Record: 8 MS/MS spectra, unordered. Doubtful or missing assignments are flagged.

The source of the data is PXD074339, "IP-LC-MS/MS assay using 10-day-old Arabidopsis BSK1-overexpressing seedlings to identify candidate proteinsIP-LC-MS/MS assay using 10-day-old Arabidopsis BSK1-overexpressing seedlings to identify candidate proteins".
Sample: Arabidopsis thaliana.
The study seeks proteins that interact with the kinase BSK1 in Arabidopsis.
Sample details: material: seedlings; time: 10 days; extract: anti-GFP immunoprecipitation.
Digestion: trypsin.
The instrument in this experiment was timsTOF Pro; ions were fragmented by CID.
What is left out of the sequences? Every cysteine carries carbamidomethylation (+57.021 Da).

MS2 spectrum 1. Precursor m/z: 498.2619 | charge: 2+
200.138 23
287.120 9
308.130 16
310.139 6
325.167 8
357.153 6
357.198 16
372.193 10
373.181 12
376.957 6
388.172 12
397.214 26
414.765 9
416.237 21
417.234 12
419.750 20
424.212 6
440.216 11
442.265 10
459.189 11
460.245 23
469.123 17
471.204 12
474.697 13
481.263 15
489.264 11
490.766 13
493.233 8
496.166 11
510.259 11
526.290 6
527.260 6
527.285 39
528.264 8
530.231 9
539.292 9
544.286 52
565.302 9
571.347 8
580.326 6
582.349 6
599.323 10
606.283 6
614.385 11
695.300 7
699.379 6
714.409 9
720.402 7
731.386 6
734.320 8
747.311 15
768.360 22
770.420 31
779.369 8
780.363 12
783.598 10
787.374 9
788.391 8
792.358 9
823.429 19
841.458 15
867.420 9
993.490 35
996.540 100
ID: KVNDAASYK
How sure: about even
Precursor neutral mass: 994.509 Da
Fragment matches: 397.214 y3, 440.216 b4-17, 489.264 prec-18^2, 539.292 y5, 599.323 b6, 768.360 y7, 867.420 y8

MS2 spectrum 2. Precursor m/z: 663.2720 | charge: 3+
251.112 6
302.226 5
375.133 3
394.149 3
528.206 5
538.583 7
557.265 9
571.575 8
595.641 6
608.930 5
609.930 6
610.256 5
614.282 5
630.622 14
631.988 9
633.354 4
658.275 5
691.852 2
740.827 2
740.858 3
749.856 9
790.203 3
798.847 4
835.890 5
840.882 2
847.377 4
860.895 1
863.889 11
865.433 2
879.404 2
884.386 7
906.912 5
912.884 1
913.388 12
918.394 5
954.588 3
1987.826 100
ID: no reliable match
Precursor neutral mass: 1986.794 Da

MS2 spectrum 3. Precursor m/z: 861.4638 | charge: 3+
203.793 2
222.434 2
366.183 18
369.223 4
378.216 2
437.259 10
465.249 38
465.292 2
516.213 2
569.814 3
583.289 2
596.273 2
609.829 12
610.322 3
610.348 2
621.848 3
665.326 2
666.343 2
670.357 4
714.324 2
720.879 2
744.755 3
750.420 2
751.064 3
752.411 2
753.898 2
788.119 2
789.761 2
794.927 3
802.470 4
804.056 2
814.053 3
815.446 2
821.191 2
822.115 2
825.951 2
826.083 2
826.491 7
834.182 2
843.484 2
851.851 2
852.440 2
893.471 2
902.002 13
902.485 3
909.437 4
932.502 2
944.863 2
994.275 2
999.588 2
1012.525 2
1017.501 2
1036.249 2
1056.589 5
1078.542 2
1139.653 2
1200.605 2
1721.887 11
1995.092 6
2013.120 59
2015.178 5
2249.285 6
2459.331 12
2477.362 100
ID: no confident match
Precursor neutral mass: 2581.370 Da

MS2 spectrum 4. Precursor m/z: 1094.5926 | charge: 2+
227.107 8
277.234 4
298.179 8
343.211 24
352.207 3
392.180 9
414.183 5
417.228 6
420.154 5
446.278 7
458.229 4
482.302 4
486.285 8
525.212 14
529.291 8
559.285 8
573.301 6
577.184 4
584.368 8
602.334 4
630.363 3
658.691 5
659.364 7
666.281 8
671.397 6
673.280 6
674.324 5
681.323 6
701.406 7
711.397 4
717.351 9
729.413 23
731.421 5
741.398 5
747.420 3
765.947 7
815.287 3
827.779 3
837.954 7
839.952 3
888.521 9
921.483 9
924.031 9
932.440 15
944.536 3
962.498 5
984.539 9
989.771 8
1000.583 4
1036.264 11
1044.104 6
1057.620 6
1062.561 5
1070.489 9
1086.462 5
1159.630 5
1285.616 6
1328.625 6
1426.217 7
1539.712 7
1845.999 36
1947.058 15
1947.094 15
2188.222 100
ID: no reliable match
Precursor neutral mass: 2187.171 Da

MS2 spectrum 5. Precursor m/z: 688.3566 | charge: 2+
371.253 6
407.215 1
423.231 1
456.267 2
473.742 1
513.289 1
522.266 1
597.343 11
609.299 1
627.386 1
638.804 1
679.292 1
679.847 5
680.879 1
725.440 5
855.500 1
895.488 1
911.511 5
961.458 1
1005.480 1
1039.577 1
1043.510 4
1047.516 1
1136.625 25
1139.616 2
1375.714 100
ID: DPAGAKSSAALMTR
How sure: about even
Precursor neutral mass: 1374.699 Da
Fragment matches: 407.215 y3, 522.266 b6-18, 609.299 b7-18, 679.847 prec-17^2

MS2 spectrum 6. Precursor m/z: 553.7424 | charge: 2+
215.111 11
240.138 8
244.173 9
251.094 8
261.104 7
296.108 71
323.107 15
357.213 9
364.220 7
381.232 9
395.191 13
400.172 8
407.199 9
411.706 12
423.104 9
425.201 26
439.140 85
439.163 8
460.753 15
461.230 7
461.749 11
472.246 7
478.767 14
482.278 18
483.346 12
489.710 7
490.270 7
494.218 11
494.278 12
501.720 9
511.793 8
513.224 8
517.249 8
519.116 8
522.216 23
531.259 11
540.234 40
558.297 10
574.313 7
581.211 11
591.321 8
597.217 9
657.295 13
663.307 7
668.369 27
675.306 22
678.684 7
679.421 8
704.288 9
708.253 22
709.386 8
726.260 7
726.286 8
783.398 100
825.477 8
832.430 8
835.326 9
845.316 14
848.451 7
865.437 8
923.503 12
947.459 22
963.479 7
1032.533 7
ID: unassigned
Precursor neutral mass: 1105.470 Da

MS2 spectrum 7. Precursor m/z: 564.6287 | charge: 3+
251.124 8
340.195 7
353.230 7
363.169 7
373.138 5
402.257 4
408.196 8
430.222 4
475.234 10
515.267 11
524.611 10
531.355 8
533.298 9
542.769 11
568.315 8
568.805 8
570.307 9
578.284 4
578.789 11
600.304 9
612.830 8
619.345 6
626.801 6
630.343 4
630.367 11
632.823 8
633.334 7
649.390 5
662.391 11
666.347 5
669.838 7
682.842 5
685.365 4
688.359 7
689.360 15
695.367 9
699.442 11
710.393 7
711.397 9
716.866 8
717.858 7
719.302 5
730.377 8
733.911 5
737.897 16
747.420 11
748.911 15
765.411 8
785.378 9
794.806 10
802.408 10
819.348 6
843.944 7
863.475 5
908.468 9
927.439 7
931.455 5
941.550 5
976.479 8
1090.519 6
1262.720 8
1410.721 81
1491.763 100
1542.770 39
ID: no peptide assigned
Precursor neutral mass: 1690.864 Da

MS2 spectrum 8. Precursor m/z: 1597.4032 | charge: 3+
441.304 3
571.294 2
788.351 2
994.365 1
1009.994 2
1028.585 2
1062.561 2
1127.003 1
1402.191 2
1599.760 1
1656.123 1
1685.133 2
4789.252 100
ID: unidentified
Precursor neutral mass: 4789.188 Da